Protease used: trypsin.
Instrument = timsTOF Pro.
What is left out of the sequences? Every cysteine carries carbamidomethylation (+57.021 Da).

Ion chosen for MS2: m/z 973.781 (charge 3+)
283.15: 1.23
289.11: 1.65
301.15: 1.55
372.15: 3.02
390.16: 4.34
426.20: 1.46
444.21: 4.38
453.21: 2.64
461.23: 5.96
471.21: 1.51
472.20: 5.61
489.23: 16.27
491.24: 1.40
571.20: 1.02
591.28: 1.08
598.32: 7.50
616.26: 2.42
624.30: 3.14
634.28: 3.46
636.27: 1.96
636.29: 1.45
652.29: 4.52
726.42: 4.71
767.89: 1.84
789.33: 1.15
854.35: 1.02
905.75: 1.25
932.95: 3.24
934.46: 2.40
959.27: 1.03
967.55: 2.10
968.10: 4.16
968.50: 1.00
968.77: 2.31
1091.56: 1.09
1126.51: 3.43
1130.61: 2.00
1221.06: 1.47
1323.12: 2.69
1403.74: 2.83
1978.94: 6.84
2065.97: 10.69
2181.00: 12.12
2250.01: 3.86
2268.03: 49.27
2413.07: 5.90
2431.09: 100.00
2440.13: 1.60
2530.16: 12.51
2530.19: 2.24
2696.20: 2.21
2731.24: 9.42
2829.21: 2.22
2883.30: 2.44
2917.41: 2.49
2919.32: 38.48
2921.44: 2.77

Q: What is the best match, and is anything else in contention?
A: TSSNVYSDSNGSWMSWYLQKPGEAPK [almost certain, 99%]

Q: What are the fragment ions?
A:
598.32 → y6
726.42 → y7
967.55 → y9
1130.61 → y10
1403.74 → y12
767.89 → y13++
932.95 → y16++
1978.94 → y17
2065.97 → y18
2181.00 → y19
2268.03 → y20
2431.09 → y21
2530.16 → y22
2731.24 → y24
390.16 → b4
489.23 → b5
652.29 → b6
854.35 → b8
2250.01 → y20-H2O
2413.07 → y21-H2O
372.15 → b4-H2O
471.21 → b5-H2O
472.20 → b5-NH3
634.28 → b6-H2O
461.23 → a5
624.30 → a6
968.10 → prec-NH3+++
2919.32 → prec
301.15 → internal SNV

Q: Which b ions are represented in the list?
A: b4, b5, b6 and b8.

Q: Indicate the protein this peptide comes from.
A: Ig-like domain-containing protein (A0A8C1UAS4, Cyprinus carpio), residues 28 to 53; number of other genes with the same peptide: 2.

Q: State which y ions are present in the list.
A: y6, y7, y9, y10, y12, y13, y16, y17, y18, y19, y20, y21, y22 and y24.